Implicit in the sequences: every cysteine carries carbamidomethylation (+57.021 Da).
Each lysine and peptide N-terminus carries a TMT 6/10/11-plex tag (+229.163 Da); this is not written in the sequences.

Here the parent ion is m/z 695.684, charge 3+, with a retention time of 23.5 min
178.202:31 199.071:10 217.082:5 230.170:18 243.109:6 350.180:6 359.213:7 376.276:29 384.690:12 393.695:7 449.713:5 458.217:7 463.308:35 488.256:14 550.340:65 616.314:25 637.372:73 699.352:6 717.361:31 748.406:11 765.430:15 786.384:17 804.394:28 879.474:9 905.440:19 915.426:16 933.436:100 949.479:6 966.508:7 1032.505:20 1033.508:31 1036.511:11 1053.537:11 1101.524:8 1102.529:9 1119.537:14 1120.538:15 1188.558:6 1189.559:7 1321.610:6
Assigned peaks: 933.436 [b_6] | 637.372 [y_4] | 550.340 [y_3] | 463.308 [y_2] | 717.361 [b_4] | 376.276 [y_1] | 804.394 [b_5] | 616.314 [b_3] | 1032.505 [b_7] | 905.440 [a_6] | 230.170 [cleaved tag] | 786.384 [b_5-H2O] | 915.426 [b_6-H2O] | 765.430 [y_5] | 1120.538 [b_8 M+1] | 488.256 [b_2] | 1119.537 [b_8] | 1053.537 [y_8] | 1036.511 [y_8-NH3] | 748.406 [y_5-NH3] | 199.071 [internal SE-H2O] | 1102.529 [b_8-H2O M+1] | 879.474 [y_6] | 1101.524 [b_8-H2O] | 359.213 [b_1] | 1189.559 [b_9-H2O M+1] | 966.508 [y_7] | 243.109 [internal NQ] | 1188.558 [b_9-H2O] | 949.479 [y_7-NH3] | 699.352 [b_4-H2O] | 217.082 [internal SE]
Peptide: EEQTSEVSSNQSSSK
How sure: 0.99
Runners-up: n/a
Share of listed intensity explained: 86%
Backbone bonds with an ion: 14 of 14
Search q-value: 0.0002
Organism: Mus musculus
Residues the ladder does not order: none

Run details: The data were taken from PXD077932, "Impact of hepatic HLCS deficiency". The sample originates from Mus musculus. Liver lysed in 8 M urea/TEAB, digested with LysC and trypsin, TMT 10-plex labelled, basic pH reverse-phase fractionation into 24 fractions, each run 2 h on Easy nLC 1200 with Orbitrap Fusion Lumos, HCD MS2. Digestion protease: trypsin. Note that the data were acquired on Orbitrap Fusion Lumos with HCD fragmentation.